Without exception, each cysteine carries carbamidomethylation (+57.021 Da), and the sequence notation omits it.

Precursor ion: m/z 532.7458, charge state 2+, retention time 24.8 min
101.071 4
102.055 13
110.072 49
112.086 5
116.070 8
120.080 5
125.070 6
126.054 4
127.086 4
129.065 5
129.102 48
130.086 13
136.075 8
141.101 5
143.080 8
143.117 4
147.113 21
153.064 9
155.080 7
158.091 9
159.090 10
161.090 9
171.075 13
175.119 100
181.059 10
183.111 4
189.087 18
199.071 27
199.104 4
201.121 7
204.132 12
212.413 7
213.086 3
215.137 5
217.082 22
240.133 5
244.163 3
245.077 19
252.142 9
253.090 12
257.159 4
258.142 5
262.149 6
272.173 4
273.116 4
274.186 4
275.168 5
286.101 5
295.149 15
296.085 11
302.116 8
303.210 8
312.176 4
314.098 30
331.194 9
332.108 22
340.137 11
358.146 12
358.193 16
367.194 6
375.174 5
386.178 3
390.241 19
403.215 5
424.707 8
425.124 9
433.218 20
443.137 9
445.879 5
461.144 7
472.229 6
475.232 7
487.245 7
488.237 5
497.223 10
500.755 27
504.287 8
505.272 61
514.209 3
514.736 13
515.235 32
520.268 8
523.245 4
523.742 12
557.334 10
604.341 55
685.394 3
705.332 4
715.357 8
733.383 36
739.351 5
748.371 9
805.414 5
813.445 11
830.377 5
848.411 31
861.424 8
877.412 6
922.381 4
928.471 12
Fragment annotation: {"y1+": 175.119, "y2+": 303.210, "y3+": 390.241, "y4+": 505.272, "y5+": 604.341, "y6+": 733.383, "y6++": 367.194, "y7+": 848.411, "y7++": 424.707, "y8++": 475.232, "b2+": 217.082, "b3+": 332.108, "y1-NH3+": 158.091, "y6-H2O++": 358.193, "b2-H2O+": 199.071, "b3-H2O+": 314.098, "b4-H2O+": 443.137, "a2+": 189.087, "precursor-H2O++": 523.742, "DE internal": 245.077, "immonium E": 102.055, "immonium R-NH3": 112.086}
Hits:
  [Formyl]-STDEVDSKR, 0.85
  other, 0.15
Precursor mass error: -1.1 ppm | Explained intensity: 43% | From protein: Spectrin beta chain, non-erythrocytic 1 (Sptbn1, Q62261) | Precursor neutral mass: 1063.477 Da | Order not fixed by the main ion series: none

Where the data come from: organism=Mus musculus. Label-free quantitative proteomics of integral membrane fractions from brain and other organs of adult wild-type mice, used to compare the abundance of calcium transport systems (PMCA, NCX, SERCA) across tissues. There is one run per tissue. Recorded for this sample: genotype: wild type; material: lung; extract: integral membrane fraction (carbonate-extracted); time: adult. Digestion: trypsin.